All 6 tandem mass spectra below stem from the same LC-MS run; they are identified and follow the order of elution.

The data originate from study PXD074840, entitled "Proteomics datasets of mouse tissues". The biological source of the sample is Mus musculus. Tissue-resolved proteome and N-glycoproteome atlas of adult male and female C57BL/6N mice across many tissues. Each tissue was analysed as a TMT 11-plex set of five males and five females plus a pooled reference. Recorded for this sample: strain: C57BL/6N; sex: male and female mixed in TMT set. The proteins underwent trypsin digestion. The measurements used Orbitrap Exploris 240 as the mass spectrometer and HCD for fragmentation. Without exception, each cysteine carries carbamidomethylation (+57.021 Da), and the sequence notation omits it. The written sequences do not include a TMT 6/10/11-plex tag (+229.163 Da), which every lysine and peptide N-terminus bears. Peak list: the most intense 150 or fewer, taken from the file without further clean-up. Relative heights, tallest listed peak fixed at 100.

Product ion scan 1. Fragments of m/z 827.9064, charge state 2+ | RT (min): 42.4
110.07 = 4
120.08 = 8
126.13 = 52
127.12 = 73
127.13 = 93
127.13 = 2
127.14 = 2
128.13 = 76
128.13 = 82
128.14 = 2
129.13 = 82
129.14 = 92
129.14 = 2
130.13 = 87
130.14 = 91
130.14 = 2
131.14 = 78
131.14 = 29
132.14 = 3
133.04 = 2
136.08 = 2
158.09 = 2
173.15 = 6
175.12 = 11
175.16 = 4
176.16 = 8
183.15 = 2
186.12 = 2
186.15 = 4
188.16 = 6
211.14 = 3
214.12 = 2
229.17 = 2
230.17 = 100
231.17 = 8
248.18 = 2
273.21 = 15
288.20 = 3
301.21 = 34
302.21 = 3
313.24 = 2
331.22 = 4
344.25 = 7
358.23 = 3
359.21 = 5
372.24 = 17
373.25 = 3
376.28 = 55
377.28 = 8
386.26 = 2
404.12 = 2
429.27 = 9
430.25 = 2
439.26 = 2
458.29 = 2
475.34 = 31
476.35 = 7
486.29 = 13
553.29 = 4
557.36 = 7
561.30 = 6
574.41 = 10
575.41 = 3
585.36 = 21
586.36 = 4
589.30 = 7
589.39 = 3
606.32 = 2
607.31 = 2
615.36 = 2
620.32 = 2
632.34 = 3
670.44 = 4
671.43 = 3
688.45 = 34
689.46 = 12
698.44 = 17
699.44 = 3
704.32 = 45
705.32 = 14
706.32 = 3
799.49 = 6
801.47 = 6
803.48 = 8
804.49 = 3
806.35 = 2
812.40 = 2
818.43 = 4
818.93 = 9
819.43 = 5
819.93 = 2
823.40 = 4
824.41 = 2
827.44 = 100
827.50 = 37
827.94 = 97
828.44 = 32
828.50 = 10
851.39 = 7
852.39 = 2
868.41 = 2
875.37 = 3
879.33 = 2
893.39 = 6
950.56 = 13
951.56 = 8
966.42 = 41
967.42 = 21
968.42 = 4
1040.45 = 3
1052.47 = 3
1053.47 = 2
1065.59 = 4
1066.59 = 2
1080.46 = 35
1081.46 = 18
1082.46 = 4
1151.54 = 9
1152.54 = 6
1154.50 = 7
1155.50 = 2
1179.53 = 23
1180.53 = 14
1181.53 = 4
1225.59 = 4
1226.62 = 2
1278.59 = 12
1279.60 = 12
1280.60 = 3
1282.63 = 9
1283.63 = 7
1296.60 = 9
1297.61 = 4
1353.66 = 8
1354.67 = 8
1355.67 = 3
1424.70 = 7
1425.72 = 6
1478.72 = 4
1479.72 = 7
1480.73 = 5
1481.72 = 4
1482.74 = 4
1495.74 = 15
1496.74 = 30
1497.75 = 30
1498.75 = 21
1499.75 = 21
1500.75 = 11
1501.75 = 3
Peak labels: 120.08: Imm-F, 126.13: reporter ion, 127.12: reporter ion, 127.13: reporter ion, 127.13: reporter ion, 127.14: reporter ion, 128.13: reporter ion, 128.13: reporter ion, 128.14: reporter ion, 129.13: reporter ion, 129.14: reporter ion, 129.14: reporter ion, 130.13: reporter ion, 130.14: reporter ion, 130.14: reporter ion, 131.14: reporter ion, 131.14: reporter ion, 132.14: reporter ion isotope, 133.04: Imm-C(cam), 158.09: y1-NH3, 175.12: y1, 230.17: whole tag, 231.17: whole tag isotope, 288.20: y2, 331.22: a1, 359.21: b1, 430.25: b2, 615.36: y5, 806.35: b5, 875.37: b6-H2O, 893.39: b6, 1040.45: b7, 1154.50: b8, 1155.50: b8 isotope, 1278.59: y11-H2O, 1279.60: y11-H2O isotope, 1280.60: y11-H2O 2nd isotope, 1296.60: y11, 1297.61: y11 isotope
Peptide call: EACDTSFNVNLR, probability 0.90
Protein's organism: Mus musculus; Measured neutral mass: 1653.798 Da

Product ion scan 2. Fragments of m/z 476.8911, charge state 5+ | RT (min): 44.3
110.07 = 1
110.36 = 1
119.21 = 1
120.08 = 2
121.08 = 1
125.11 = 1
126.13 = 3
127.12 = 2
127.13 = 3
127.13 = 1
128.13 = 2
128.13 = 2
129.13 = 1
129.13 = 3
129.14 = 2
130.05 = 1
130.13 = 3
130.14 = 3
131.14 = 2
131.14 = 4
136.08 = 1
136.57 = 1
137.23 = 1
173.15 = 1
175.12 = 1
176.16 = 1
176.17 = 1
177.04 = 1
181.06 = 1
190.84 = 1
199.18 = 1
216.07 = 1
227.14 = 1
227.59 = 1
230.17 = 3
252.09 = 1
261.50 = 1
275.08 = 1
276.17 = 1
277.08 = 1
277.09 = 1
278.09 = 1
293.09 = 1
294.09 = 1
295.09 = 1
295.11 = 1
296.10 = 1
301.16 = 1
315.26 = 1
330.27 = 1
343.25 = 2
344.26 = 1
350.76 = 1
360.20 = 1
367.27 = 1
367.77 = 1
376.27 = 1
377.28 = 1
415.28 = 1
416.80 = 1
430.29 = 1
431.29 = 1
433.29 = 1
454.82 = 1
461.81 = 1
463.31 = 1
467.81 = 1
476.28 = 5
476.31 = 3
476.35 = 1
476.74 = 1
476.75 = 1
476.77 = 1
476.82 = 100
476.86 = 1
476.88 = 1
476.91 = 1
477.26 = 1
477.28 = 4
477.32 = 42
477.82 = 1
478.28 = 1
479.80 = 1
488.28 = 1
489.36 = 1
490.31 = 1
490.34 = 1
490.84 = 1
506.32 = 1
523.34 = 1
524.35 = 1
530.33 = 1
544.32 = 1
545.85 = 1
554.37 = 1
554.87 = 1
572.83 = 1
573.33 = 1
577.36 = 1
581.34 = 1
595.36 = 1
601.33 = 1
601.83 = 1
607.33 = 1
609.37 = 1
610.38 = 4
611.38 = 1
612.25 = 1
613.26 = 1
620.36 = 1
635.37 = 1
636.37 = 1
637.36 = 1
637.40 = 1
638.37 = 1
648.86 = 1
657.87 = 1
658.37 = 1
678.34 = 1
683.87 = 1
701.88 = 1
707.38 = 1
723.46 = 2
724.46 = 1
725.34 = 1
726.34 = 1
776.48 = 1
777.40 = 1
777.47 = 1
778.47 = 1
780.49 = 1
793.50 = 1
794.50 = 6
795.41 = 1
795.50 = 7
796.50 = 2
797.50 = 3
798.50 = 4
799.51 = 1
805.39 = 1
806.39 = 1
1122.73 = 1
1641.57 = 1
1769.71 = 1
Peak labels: 120.08: Imm-F, 121.08: Imm-F isotope, 126.13: reporter ion, 127.12: reporter ion, 127.13: reporter ion, 127.13: reporter ion, 128.13: reporter ion, 128.13: reporter ion, 129.13: reporter ion, 129.13: reporter ion, 129.14: reporter ion, 130.13: reporter ion, 130.14: reporter ion, 131.14: reporter ion, 131.14: reporter ion, 230.17: whole tag, 350.76: b2^2, 367.27: y2^2, 367.77: y2^2 isotope, 376.27: y1, 377.28: y1 isotope, 415.28: b3^2, 416.80: y3^2, 479.80: b4^2, 490.34: y4^2, 490.84: y4^2 isotope, 544.32: b5^2, 545.85: y5-NH3^2, 554.37: y5^2, 572.83: b6^2, 573.33: b6^2 isotope, 610.38: y6-NH3^2, 637.36: b7^2
Peptide call: KLEEEGEQFVKK, probability 0.98
Protein's organism: Mus musculus; Measured neutral mass: 2379.419 Da

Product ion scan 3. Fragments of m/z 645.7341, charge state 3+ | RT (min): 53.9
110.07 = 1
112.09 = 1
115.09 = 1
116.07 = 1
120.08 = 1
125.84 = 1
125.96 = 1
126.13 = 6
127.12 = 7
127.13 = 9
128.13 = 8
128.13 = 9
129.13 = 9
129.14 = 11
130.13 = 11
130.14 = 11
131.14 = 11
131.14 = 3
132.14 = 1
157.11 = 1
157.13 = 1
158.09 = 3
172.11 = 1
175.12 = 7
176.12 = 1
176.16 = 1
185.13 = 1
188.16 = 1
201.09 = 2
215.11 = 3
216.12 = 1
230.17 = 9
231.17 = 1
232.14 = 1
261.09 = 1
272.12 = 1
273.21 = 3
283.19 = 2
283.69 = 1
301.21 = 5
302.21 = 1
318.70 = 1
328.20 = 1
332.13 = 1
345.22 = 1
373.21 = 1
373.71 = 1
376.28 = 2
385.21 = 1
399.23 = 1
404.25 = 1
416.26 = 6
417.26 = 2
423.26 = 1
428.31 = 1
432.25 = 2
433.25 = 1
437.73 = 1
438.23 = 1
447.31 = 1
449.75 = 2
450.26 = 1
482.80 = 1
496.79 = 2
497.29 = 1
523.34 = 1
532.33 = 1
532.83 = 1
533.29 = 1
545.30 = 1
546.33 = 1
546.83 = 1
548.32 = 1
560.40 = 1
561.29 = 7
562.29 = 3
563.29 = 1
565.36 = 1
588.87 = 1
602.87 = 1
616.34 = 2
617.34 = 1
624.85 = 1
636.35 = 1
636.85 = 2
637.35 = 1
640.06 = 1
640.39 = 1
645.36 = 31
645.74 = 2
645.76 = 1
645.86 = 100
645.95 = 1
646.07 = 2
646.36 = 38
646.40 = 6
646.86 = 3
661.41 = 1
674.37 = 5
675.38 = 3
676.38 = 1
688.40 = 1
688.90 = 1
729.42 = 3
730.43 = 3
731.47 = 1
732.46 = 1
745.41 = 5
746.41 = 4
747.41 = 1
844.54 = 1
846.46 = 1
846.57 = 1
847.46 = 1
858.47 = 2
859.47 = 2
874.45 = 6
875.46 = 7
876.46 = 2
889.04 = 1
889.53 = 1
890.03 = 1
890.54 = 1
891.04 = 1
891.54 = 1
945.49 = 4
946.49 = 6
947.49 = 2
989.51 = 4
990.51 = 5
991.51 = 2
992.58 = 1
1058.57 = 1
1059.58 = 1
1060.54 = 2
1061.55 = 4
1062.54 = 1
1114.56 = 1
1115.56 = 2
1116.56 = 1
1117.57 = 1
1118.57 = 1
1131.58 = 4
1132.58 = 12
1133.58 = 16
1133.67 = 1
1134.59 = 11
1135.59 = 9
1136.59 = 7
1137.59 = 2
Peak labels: 120.08: Imm-F, 126.13: reporter ion, 127.12: reporter ion, 127.13: reporter ion, 128.13: reporter ion, 128.13: reporter ion, 129.13: reporter ion, 129.14: reporter ion, 130.13: reporter ion, 130.14: reporter ion, 131.14: reporter ion, 131.14: reporter ion, 132.14: reporter ion isotope, 230.17: whole tag, 231.17: whole tag isotope, 376.28: y1, 423.26: b3^2, 447.31: y2, 496.79: b4^2, 497.29: b4^2 isotope, 546.33: b5^2, 546.83: b5^2 isotope, 560.40: y3, 602.87: b6^2, 640.06: precursor-NH3^3, 640.39: precursor-NH3^3 isotope, 645.74: precursor^3, 688.40: b8^2, 688.90: b8^2 isotope, 844.54: y6, 992.58: b4
Peptide call: EKEFVLGNLAK, probability 0.90
Protein's organism: Mus musculus; Measured neutral mass: 1934.180 Da
Probable co-eluting peptide: AMEIAEALGR (2+), giving 175.12: y1, 232.14: y2, 345.22: y3, 416.26: y4, 432.25: b2, 545.30: y5, 561.29: b3, 616.34: y6, 674.37: b4, 729.42: y7, 745.41: b5, 858.47: y8, 874.45: b6, 945.49: b7, 989.51: y9, 1058.57: b8

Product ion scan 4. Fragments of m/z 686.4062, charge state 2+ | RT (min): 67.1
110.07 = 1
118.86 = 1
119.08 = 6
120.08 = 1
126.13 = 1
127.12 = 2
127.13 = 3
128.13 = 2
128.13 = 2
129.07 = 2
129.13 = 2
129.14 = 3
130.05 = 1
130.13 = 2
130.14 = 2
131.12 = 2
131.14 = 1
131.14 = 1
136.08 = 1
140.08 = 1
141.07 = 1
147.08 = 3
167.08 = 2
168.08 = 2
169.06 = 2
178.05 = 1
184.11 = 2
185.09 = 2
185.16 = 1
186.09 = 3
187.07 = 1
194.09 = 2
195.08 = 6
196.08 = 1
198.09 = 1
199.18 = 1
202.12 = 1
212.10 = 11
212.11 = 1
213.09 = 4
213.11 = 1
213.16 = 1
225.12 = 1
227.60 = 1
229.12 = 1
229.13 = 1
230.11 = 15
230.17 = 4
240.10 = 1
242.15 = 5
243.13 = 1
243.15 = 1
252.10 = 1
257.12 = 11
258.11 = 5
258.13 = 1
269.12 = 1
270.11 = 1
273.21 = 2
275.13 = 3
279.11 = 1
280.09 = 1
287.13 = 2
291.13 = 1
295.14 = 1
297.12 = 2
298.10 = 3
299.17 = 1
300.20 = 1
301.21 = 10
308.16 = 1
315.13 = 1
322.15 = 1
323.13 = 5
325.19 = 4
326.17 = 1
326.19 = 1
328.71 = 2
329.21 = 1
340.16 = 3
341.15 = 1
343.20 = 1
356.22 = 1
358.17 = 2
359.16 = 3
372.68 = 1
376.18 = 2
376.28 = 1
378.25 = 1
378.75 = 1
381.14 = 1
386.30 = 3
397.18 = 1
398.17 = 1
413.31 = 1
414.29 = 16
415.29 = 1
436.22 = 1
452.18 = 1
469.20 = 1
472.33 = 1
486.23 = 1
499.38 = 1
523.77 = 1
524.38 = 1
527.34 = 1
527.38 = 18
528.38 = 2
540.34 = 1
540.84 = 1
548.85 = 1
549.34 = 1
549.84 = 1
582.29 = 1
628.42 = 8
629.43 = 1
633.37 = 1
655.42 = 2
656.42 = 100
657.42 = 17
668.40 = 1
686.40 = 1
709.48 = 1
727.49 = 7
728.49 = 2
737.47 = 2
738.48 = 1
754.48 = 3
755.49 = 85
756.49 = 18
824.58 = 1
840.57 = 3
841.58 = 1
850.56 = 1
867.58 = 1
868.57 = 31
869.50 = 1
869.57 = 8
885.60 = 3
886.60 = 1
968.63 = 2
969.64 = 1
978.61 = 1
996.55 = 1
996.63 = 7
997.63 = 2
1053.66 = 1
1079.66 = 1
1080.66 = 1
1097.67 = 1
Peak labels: 126.13: reporter ion, 127.12: reporter ion, 127.13: reporter ion, 128.13: reporter ion, 128.13: reporter ion, 129.07: y2-H2O, 129.13: reporter ion, 129.14: reporter ion, 130.13: reporter ion, 130.14: reporter ion, 131.14: reporter ion, 131.14: reporter ion, 147.08: y2, 185.16: int. VL-CO, 186.09: int. QG, 202.12: int. QT-CO, 212.10: int. QT-H2O, 213.11: int. QT-H2O isotope, 213.16: int. VL, 225.12: int. LE-H2O, 229.12: int. EV, 230.11: int. QT, 230.17: whole tag, 242.15: int. LQ, 243.13: int. LE, 243.15: int. LQ isotope, 257.12: y3-H2O, 258.11: y3-NH3, 258.13: y3-H2O isotope, 269.12: int. TQG-H2O, 273.21: a1, 275.13: y3, 287.13: int. TQG, 301.21: b1, 325.19: int. LQT-H2O, 326.19: int. LQT-H2O isotope, 343.20: int. LQT, 356.22: int. ILE, 358.17: y4-H2O, 359.16: y4-NH3, 376.18: y4, 386.30: a2, 414.29: b2, 415.29: b2 isotope, 486.23: y5-H2O, 499.38: a3, 527.38: b3, 528.38: b3 isotope, 628.42: a4, 629.43: a4 isotope, 656.42: b4, 657.42: b4 isotope, 686.40: precursor^2, 727.49: a5, 728.49: a5 isotope, 737.47: b5-H2O, 738.48: b5-H2O isotope, 755.49: b5, 756.49: b5 isotope, 840.57: a6, 841.58: a6 isotope, 850.56: b6-H2O, 868.57: b6, 869.57: b6 isotope, 968.63: a7, 969.64: a7 isotope, 978.61: b7-H2O, 996.63: b7, 997.63: b7 isotope, 1079.66: b8-H2O, 1080.66: b8-H2O isotope, 1097.67: b8
Peptide call: AILEVLQTQGA, probability 0.99
Protein's organism: Mus musculus; Measured neutral mass: 1370.798 Da

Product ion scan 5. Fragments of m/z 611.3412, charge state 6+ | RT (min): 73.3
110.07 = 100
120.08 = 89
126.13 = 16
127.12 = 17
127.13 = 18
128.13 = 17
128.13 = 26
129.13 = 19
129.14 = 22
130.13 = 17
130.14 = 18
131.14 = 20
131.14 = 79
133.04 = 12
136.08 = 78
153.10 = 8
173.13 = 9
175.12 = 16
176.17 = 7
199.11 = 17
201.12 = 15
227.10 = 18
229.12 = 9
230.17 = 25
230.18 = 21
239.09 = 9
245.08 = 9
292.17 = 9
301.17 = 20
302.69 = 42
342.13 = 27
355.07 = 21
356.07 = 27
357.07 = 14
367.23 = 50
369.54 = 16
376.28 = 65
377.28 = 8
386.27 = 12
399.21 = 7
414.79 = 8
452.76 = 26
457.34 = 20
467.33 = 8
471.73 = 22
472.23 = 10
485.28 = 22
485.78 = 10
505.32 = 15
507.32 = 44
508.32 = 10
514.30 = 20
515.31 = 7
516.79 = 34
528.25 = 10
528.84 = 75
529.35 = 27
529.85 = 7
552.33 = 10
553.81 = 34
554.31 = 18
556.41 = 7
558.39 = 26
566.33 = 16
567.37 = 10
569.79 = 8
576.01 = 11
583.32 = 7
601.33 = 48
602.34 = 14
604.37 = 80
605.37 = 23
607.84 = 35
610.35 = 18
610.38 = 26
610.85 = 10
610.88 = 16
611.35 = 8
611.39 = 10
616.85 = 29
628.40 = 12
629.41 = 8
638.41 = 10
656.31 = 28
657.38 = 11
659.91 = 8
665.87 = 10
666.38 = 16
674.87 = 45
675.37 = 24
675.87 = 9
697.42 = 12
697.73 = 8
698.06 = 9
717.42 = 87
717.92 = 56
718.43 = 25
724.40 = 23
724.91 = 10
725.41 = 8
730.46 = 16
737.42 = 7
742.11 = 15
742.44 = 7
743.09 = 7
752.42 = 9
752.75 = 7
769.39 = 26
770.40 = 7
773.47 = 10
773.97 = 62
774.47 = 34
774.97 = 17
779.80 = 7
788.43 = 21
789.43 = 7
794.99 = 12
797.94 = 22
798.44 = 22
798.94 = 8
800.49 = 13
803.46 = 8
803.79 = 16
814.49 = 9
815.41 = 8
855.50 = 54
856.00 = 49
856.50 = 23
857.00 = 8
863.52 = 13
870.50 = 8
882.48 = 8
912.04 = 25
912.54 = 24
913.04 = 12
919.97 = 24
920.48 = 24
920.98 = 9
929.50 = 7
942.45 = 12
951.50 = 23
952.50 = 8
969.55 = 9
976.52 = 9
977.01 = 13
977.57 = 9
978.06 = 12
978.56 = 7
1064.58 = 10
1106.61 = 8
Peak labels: 110.07: Imm-H, 120.08: Imm-F, 126.13: reporter ion, 127.12: reporter ion, 127.13: reporter ion, 128.13: reporter ion, 128.13: reporter ion, 129.13: reporter ion, 129.14: reporter ion, 130.13: reporter ion, 130.14: reporter ion, 131.14: reporter ion, 131.14: reporter ion, 175.12: y1, 230.17: whole tag, 292.17: b3-H2O^2, 301.17: b3^2, 342.13: int. PED, 369.54: y7^3, 471.73: b6^2, 472.23: b6^2 isotope, 485.28: y6^2, 485.78: y6^2 isotope, 514.30: b2, 515.31: b2 isotope, 553.81: y7^2, 554.31: y7^2 isotope, 556.41: int. VKV, 558.39: int. TVK, 569.79: b8-H2O^2, 583.32: b3-H2O, 601.33: b3, 602.34: b3 isotope, 665.87: y9-H2O^2, 674.87: y9^2, 675.37: y9^2 isotope, 675.87: y9^2 2nd isotope, 724.40: y10^2, 724.91: y10^2 isotope, 725.41: y10^2 2nd isotope, 797.94: y11^2, 798.44: y11^2 isotope, 798.94: y11^2 2nd isotope, 803.46: y16^3, 803.79: y16^3 isotope, 919.97: y13^2, 920.48: y13^2 isotope, 920.98: y13^2 2nd isotope, 942.45: b6, 969.55: y6, 976.52: y14^2, 977.01: y14^2 isotope, 977.57: b13^2, 978.06: b13^2 isotope, 978.56: b13^2 2nd isotope, 1106.61: y7
Peptide call: HFSPEDLTVKVLEDFVEIHGKHNER, probability 0.90
Protein's organism: Mus musculus; Measured neutral mass: 3662.004 Da

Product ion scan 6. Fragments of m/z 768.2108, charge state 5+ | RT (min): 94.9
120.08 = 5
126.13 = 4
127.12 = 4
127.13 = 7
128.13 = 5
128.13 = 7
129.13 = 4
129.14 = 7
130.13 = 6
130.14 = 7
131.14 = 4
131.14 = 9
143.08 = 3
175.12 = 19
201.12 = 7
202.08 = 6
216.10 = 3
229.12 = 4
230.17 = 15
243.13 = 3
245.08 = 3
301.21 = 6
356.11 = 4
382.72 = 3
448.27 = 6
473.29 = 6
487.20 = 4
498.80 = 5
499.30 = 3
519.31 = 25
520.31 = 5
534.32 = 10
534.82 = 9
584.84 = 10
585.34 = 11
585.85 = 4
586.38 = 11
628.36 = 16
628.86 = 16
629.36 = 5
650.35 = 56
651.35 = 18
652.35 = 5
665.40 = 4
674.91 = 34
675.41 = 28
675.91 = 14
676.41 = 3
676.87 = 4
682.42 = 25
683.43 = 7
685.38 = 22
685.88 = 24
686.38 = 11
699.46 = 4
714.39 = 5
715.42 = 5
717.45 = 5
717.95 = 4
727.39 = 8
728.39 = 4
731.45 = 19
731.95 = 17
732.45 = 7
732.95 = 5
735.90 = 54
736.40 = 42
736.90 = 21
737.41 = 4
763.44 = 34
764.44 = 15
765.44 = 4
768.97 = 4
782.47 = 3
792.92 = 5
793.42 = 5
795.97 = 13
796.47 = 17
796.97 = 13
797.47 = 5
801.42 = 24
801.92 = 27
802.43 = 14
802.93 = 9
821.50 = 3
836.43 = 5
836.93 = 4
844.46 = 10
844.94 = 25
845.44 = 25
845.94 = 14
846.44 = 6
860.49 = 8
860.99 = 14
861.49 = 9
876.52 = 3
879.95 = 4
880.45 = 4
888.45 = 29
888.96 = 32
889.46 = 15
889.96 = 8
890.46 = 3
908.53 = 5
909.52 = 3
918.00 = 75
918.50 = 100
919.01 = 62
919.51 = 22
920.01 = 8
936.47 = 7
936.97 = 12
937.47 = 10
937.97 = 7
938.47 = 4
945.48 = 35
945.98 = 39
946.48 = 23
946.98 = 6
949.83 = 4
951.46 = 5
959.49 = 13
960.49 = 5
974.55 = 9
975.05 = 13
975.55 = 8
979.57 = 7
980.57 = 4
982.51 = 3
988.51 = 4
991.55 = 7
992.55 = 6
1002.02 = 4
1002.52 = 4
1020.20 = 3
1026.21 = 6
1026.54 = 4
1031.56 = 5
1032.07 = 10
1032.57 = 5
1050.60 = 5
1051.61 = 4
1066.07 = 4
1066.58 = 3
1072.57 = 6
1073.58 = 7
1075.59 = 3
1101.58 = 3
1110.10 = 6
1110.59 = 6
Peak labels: 120.08: Imm-F, 126.13: reporter ion, 127.12: reporter ion, 127.13: reporter ion, 128.13: reporter ion, 128.13: reporter ion, 129.13: reporter ion, 129.14: reporter ion, 130.13: reporter ion, 130.14: reporter ion, 131.14: reporter ion, 131.14: reporter ion, 143.08: int. AA, 175.12: y1, 201.12: int. VT, 202.08: int. NS, 216.10: int. TN, 229.12: int. ID, 230.17: whole tag, 243.13: int. LE, 245.08: int. ED, 301.21: b1, 448.27: b2, 473.29: int. DK, 487.20: int. LEED, 498.80: y9^2, 499.30: y9^2 isotope, 519.31: b3, 520.31: b3 isotope, 534.32: y10^2, 534.82: y10^2 isotope, 584.84: y11^2, 585.34: y11^2 isotope, 585.85: y11^2 2nd isotope, 586.38: int. IDK, 628.36: y12^2, 628.86: y12^2 isotope, 629.36: y12^2 2nd isotope, 650.35: b4, 651.35: b4 isotope, 652.35: b4 2nd isotope, 665.40: y6-NH3, 674.91: b8^2, 675.41: b8^2 isotope, 675.91: b8^2 2nd isotope, 676.41: b8^2 3rd isotope, 676.87: y13-NH3^2, 682.42: y6, 683.43: y6 isotope, 685.38: y13^2, 685.88: y13^2 isotope, 686.38: y13^2 2nd isotope, 699.46: int. IIDK, 715.42: int. DKLE, 727.39: y14-NH3^2, 731.45: b9^2, 731.95: b9^2 isotope, 732.45: b9^2 2nd isotope, 732.95: b9^2 3rd isotope, 735.90: y14^2, 736.40: y14^2 isotope, 736.90: y14^2 2nd isotope, 737.41: y14^2 3rd isotope, 763.44: b5, 764.44: b5 isotope, 765.44: b5 2nd isotope, 792.92: y15-NH3^2, 793.42: y15-NH3^2 isotope, 795.97: b10^2, 796.47: b10^2 isotope, 796.97: b10^2 2nd isotope, 797.47: b10^2 3rd isotope, 801.42: y15^2, 801.92: y15^2 isotope, 802.43: y15^2 2nd isotope, 802.93: y15^2 3rd isotope, 821.50: y7-NH3, 836.43: y16-NH3^2, 836.93: y16-NH3^2 isotope, 844.94: y16^2, 845.44: y16^2 isotope, 845.94: y16^2 2nd isotope, 846.44: y16^2 3rd isotope, 860.49: b11^2, 860.99: b11^2 isotope, 861.49: b11^2 2nd isotope, 876.52: b6, 888.45: y17^2, 888.96: y17^2 isotope, 889.46: y17^2 2nd isotope, 889.96: y17^2 3rd isotope, 908.53: y8-NH3, 918.00: b12^2, 918.50: b12^2 isotope, 919.01: b12^2 2nd isotope, 919.51: b12^2 3rd isotope, 936.47: y18-H2O^2, 936.97: y18-NH3^2, 937.47: y18-NH3^2 isotope, 937.97: y18-NH3^2 2nd isotope, 938.47: y18-NH3^2 3rd isotope, 945.48: y18^2, 945.98: y18^2 isotope, 946.48: y18^2 2nd isotope, 946.98: y18^2 3rd isotope, 974.55: b13^2, 975.05: b13^2 isotope, 975.55: b13^2 2nd isotope, 979.57: y9-NH3, 980.57: y9-NH3 isotope, 991.55: b7, 992.55: b7 isotope, 1002.02: y19^2, 1002.52: y19^2 isotope, 1031.56: b14^2, 1032.07: b14^2 isotope, 1032.57: b14^2 2nd isotope, 1050.60: y10-NH3, 1051.61: y10-NH3 isotope, 1066.07: b15-H2O^2, 1066.58: b15-H2O^2 isotope
Peptide call: AFAMIIDKLEEDINSSMTNSTAASRPPVTLR, probability 0.99
Protein's organism: Mus musculus; Measured neutral mass: 3836.018 Da